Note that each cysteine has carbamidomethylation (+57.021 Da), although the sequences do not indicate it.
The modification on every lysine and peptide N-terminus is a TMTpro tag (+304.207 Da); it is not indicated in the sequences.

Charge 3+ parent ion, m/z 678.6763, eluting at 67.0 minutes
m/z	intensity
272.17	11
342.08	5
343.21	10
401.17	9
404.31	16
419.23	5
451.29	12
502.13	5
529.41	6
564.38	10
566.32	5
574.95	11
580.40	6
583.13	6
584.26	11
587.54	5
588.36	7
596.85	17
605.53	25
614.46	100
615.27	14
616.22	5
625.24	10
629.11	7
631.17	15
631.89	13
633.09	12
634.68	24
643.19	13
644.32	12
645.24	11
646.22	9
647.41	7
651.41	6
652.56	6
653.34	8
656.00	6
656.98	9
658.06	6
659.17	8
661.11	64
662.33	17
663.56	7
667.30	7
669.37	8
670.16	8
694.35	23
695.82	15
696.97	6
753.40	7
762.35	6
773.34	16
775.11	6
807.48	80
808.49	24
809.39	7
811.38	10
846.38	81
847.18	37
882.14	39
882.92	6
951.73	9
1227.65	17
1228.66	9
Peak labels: 272.17 y(2) +PR | 401.17 y(3) +E | 529.41 y(4) +Q | 644.32 y(5) +D | 773.34 y(6) +E | 1227.65 y(10) | 614.46 y(10)²⁺ | 419.23 b(1) +N | 566.32 b(2) +F | 694.35 b(3) +Q | 807.48 b(4) +L | 574.95 b(7)²⁺ +PED | 695.82 b(9)²⁺ +LE | 753.40 b(10)²⁺ +D | 882.14 b(12)²⁺ +QE | 1228.66 y(10) iso1
Interpretation: NFQLPEDLEDQEPR [99%]
Mods: only the fixed ones | Monoisotopic mass: 2033.0026 Da | Cleavages seen: 10 of 13 | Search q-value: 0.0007

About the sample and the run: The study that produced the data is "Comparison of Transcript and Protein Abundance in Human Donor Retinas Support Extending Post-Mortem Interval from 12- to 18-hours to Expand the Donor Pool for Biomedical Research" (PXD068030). Organism of origin: Homo sapiens. Conditions of this sample: material: retina (macular punch inferior to fovea); mixed in multiplex: post-mortem interval 12 h and 18 h, 7 donors; fraction: high pH fraction 17% acetonitrile. Protein cleavage by trypsin. Data were collected with CID fragmentation on Orbitrap Eclipse. Fragments were measured at unit resolution, so match them within 0.5 m/z.